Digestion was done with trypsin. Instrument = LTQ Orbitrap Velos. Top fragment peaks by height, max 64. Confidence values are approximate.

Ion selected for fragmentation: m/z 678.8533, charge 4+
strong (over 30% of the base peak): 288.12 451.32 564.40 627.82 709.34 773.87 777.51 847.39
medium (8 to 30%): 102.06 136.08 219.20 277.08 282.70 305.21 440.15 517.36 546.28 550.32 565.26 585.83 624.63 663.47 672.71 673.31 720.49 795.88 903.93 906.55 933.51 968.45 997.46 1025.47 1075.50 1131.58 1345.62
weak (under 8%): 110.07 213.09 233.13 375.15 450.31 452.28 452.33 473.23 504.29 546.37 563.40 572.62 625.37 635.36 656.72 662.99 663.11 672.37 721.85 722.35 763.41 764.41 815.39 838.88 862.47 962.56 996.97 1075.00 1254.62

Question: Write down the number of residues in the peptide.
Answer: 18 residues long.

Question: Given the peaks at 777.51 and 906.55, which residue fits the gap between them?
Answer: The match is glutamate (E): gap 129.04, residue mass 129.04.

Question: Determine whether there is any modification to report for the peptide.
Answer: Yes; an iTRAQ 8-plex tag on the N-terminus, deamidation on N5, oxidation on M11 and an iTRAQ 8-plex tag on K18.

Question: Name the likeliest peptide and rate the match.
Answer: {"[iTRAQ8plex]-TREGN[Deamidated]DLYYEM[Oxidation]IEGGVIK[iTRAQ8plex]": "fairly high"}

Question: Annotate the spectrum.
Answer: y1 451.32 | y2 564.40 | y2^2 282.70 | y3 663.47 | y4 720.49 | y5 777.51 | y6 906.55 | b7^2 546.28 | b8 1254.62 | b8^2 627.82 | b9^2 709.34 | b10^2 773.87 | b11^2 847.39 | b12^2 903.93 | b13^2 968.45 | b14^2 996.97 | b15^2 1025.47 | b16^2 1075.00 | b11-NH3^2 838.88 | internal-EM[Oxidation] 277.08 | internal-YEM[Oxidation] 440.15 | imm E 102.06 | imm Y 136.08 | b14^2 13C 997.46 | b16^2 13C 1075.50

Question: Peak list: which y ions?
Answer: y1, y2, y3, y4, y5 and y6.

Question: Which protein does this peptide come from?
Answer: ATP synthase subunit beta (atpB, B7FS46), residues 211 to 228.